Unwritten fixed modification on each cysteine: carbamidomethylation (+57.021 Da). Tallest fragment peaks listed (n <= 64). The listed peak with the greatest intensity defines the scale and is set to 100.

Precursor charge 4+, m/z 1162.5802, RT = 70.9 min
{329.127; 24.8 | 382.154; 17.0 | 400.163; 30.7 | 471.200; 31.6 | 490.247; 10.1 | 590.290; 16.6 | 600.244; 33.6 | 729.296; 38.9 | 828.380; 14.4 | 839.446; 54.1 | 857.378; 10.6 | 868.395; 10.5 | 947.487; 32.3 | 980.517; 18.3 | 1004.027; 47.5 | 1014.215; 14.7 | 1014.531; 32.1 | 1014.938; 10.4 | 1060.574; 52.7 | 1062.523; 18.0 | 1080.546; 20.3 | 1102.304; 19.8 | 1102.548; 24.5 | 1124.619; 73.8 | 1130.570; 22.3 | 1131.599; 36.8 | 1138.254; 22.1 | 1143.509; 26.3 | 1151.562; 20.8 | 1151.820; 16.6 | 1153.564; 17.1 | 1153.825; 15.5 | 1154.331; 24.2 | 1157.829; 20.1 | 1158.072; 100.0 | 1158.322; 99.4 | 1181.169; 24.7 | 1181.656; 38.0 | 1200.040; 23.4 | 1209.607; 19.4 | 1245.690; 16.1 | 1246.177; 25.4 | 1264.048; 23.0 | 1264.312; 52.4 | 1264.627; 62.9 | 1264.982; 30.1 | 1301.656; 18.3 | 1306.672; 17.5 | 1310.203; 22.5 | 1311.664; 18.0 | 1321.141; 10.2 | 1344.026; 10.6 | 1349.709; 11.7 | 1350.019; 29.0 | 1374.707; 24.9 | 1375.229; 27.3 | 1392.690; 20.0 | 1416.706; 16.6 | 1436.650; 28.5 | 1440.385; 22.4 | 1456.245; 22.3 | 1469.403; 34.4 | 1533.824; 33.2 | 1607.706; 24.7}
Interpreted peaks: 1158.07 p-H2O++++, 1158.32 p-NH3++++, 1124.62 y19++, 1264.63 b21++, 839.45 y14++, 1060.57 y18++, 1004.03 y17++, 947.49 y16++, 1374.71 y23++, 1181.17 y20++, 1310.20 y22++, 1456.25 y24++, 1209.61 y30+++, 1306.67 y32+++, 590.29 y10++, 1245.69 y21++, 1349.71 y33+++, 1321.14 b22++, 490.25 y8++
Call: SLEAQ[Deamidated]AEKYSQKEDKYEEEIKILTDKLKEAETRAEFAER
Est. probability: 35%
Other contenders: SLEAQAEKYSQ[Deamidated]KEDKYEEEIKILTDKLKEAETRAEFAER 35%; SLEAQAEKYSQKEDKYEEEIKILTDKLKEAETRAEFAER via the M+1 peak 20%

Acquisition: The sample was sourced from Homo sapiens. Recorded for this sample: clinical group: rheumatoid arthritis; material: CD14+ monocytes; method: LC-MS/MS Q Exactive. Protein digestion was performed with trypsin. Fragmented using HCD.